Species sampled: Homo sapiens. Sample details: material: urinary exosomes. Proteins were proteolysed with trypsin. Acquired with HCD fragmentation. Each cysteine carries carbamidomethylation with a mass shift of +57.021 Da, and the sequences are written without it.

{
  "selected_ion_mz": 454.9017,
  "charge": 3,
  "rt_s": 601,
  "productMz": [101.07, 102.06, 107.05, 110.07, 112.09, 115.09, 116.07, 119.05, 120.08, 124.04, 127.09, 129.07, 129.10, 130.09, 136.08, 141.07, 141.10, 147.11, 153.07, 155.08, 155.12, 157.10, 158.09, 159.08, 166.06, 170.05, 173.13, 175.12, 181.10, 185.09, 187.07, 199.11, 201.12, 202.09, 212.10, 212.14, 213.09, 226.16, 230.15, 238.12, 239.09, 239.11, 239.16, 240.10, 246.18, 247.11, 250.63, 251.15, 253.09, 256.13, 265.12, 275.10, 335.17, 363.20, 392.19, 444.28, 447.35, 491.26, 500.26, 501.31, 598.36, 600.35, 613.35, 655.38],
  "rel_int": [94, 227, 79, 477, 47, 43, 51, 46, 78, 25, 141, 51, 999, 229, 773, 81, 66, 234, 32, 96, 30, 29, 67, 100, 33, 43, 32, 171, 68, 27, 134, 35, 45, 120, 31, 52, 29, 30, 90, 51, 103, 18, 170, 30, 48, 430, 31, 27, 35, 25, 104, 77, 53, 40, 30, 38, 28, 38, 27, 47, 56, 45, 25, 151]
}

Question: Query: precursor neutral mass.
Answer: Using (m/z − 1.00728) × 3, the mass is 1361.683 Da.

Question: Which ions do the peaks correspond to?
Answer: y1 +K at 147.11; y2 +V at 246.18; y4 +PT at 444.28; y6 +PG at 598.36; y7 +G at 655.38; y1-18 at 129.10; y1-17 at 130.09; b2-18 at 275.10; a1 at 102.06; a2 at 265.12; int(GPG) at 212.10; int(GPT-18) at 238.12; int(GPT) at 256.13; imm. Y at 136.08

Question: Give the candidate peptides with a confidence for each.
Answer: EYGETKGPGPTVK - high

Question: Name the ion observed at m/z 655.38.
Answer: The ion y7 gives the peak at m/z 655.38; it corresponds to the last 7 residues (GPGPTVK), charge 1+.

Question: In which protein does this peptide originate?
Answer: BRO1 domain-containing protein BROX (BROX, Q5VW32), residues 290 to 302.